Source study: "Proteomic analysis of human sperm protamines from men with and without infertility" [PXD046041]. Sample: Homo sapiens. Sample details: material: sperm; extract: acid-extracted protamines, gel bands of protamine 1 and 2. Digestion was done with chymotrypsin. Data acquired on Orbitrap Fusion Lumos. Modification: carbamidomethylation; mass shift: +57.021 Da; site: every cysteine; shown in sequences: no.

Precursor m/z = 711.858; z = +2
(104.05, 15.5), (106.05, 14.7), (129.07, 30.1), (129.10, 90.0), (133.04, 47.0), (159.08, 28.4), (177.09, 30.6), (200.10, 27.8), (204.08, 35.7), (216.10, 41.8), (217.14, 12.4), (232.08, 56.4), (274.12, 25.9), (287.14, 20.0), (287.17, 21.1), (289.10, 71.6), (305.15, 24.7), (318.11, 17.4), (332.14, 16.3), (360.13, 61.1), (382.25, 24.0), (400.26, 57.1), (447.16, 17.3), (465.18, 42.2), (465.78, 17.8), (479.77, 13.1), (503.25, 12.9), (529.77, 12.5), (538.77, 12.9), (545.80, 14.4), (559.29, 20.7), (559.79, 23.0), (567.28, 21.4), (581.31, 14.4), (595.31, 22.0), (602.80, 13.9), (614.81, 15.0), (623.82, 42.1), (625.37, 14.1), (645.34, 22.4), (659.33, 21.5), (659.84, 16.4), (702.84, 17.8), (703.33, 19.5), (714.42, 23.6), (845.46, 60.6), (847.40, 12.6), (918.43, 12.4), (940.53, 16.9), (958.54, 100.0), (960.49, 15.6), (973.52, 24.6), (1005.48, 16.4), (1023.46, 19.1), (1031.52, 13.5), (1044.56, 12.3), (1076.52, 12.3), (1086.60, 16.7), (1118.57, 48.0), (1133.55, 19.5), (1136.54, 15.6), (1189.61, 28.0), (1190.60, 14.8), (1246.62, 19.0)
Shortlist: {"GTKIKDAMICAGAS": "very high, 99%"}
Mods: only the fixed ones
Matched intensity: 68%
Backbone bonds with an ion: 10 of 13
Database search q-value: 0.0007
Protein: Chymotrypsinogen A (P00766)
Position in protein: 173-186
Taxon: Bos taurus
Observed mass: 1421.701 Da
Termini: one end was not made by the enzyme
Order taken from the database: G1-T2, K5-A7
Annotated peaks: 104.05 [immonium M]; 106.05 [y1+]; 129.07 [int(AG)]; 133.04 [immonium C(cam)]; 159.08 [b2+]; 177.09 [y2+]; 200.10 [int(AGA)]; 204.08 [int(CA-CO)]; 216.10 [y3-H2O+]; 232.08 [int(CA)]; 274.12 [int(IC)]; 287.14 [y4-H2O+]; 287.17 [b3+]; 289.10 [int(CAG)]; 305.15 [y4+]; 318.11 [int(DAM)]; 360.13 [int(CAGA)]; 382.25 [b4-H2O+]; 400.26 [b4+]; 447.16 [y5-H2O+]; 465.18 [y5+]; 479.77 [b9++]; 559.79 [b10++]; 595.31 [b11++]; 614.81 [b12-H2O++]; 623.82 [b12++]; 625.37 [b6-H2O+]; 714.42 [b7+]; 845.46 [b8+]; 940.53 [b9-H2O+]; 958.54 [b9+]; 1023.46 [y10+]; 1118.57 [b10+]; 1136.54 [y11+]; 1189.61 [b11+]